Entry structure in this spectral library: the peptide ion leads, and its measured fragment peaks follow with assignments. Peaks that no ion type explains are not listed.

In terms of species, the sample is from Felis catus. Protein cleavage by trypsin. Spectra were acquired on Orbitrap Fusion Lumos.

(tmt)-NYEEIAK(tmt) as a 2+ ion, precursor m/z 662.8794
136.075,0.11(imm Y) 230.170,1.00(whole tag) 316.217,0.11(a1) 344.213,0.49(b1) 376.275,0.46(y1)
447.313,0.42(y2) 479.283,0.13(a2) 507.278,0.16(b2) 560.397,0.29(y3) 608.325,0.11(a3)
636.321,0.27(b3) 653.875,0.15(parent-H2O 2+) 654.367,0.32(parent-NH3 2+) 689.438,0.27(y4) 737.366,0.13(a4)
765.362,0.69(b4) 818.482,0.22(y5) 878.445,0.32(b5) 949.484,0.24(b6) 981.544,0.29(y6)
Est. probability: 0.99

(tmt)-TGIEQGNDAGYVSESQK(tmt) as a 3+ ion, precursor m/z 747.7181
136.075,0.76(imm Y) 217.082,0.08(internal-SE) 230.170,0.59(whole tag) 376.276,0.43(y1) 388.239,0.10(b2)
501.324,0.44(b3) 504.336,0.15(y2) 591.367,0.60(y3) 630.366,0.59(b4) 720.413,0.17(y4)
758.424,0.56(b5) 807.441,1.00(y5) 815.446,0.16(b6) 906.508,0.35(y6) 1044.518,0.28(b8)
1115.563,0.16(b9) 1126.591,0.15(y8) 1172.574,0.86(b10) 1307.641,0.14(a11) 1335.640,0.12(b11)
Est. probability: 0.99

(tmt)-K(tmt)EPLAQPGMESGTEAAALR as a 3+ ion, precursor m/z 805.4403
175.119,0.17(y1) 230.169,0.51(whole tag) 358.739,0.25(b2 2+) 407.264,0.14(b3 2+) 463.806,0.42(b4 2+)
499.325,0.59(b5 2+) 501.315,0.18(y5) 563.354,1.00(b6 2+) 640.391,0.26(b8 2+) 645.311,0.20(y13 2+)
688.475,0.11(a2) 716.469,0.22(b2) 770.433,0.13(b10 2+) 788.419,0.14(y8) 799.767,0.24(parent-NH3 3+)
875.455,0.35(y9) 926.605,0.13(b4) 997.637,0.28(b5) 1004.503,0.22(y10) 1125.700,0.30(b6)
1135.536,0.17(y11) 1192.556,0.29(y12) 1289.610,0.88(y13)
Est. probability: 0.99